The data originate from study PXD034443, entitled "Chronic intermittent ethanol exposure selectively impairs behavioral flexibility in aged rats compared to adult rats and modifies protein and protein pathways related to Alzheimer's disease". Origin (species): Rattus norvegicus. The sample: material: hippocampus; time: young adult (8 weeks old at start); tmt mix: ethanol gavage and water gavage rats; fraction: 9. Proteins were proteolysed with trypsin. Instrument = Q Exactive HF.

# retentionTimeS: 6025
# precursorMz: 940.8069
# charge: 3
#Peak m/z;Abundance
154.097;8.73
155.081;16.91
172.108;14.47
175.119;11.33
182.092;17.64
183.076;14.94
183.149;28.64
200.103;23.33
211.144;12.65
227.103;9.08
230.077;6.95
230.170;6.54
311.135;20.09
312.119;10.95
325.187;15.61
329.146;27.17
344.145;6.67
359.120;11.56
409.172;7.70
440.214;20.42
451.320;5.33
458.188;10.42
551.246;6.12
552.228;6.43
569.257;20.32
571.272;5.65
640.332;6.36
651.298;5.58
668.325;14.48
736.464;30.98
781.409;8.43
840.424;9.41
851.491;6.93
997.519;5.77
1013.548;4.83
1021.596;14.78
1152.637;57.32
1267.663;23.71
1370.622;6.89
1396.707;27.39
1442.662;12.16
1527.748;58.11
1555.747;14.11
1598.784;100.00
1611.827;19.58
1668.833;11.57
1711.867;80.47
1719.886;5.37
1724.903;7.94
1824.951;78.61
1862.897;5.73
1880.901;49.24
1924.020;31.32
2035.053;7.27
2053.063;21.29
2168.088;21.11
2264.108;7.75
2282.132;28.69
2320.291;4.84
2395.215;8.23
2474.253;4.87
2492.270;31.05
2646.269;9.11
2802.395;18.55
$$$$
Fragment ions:
mz,ion
172.11,a(2)
175.12,y(1)
182.09,b(2)-H2O
183.08,b(2)-NH3
183.15,int(PL-CO)
200.10,b(2)
211.14,int(PL)
227.10,int(EP)
230.08,int(ND)
311.14,b(3)-H2O
312.12,b(3)-NH3
325.19,int(PLN)
329.15,b(3)
344.15,int(DEV)
359.12,int(NDE)
409.17,b(4)-NH3
440.21,int(PLND)
458.19,int(NDEV)
569.26,int(PLNDE)
668.33,int(PLNDEV)
736.46,y(3)
851.49,y(4)
1021.60,y(6)
1152.64,y(7)
1267.66,y(8)
1396.71,y(9)
1527.75,y(10)
1598.78,y(11)
1711.87,y(12)
1824.95,y(13)
1924.02,y(14)
2035.05,y(15)-H2O
2053.06,y(15)
2168.09,y(16)
2264.11,y(17)-H2O
2282.13,y(17)
2395.22,y(18)
2474.25,y(19)-H2O
2492.27,y(19)
Best match: QAEPLNDEVLLAMEDMGLDK[+304.2071]ER - 99%
Chemical formula: C113[13C]7H199N29[15N]2O42S2 | Calculated monoisotopic mass: 2819.4006 Da | Error: -0.6 ppm | Intensity explained: 78% | Bonds covered: 18 of 21 | From protein: Serine/threonine-protein kinase SIK3 (Sik3, M0RD40) | Organism: Rattus norvegicus | Neutral mass: 2819.399 Da | Order not fixed by the main ion series: Q1-A2, G17-L18, K20-E21